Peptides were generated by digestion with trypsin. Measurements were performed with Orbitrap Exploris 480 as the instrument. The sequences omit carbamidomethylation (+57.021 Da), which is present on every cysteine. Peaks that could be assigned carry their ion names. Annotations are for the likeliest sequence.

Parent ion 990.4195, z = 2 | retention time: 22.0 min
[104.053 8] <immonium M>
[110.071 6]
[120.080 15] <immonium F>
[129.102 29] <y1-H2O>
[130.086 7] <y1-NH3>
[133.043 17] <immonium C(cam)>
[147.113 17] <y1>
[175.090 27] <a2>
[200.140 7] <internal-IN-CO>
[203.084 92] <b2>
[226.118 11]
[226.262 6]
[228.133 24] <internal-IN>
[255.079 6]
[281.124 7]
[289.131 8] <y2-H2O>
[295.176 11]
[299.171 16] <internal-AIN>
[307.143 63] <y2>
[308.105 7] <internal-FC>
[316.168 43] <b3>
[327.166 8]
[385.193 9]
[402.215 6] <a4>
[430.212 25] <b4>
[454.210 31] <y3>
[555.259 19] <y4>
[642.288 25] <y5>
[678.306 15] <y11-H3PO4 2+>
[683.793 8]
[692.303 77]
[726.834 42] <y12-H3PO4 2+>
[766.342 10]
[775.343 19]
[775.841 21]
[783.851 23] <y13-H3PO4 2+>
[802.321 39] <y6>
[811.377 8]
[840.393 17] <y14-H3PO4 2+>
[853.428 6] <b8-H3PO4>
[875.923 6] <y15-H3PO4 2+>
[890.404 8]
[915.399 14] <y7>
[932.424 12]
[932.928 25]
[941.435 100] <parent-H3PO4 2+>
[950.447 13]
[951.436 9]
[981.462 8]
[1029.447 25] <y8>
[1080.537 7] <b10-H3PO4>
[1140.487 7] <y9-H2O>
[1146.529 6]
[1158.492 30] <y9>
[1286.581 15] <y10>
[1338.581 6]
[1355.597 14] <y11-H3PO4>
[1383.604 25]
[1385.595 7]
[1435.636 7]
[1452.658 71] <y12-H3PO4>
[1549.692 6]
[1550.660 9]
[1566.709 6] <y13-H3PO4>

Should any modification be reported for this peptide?
Reportable modification: yes; phosphorylation on S6.

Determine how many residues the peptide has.
Number of residues: 16.

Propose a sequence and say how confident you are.
MAINPS(ph)KENLCSTFCK, probability 99%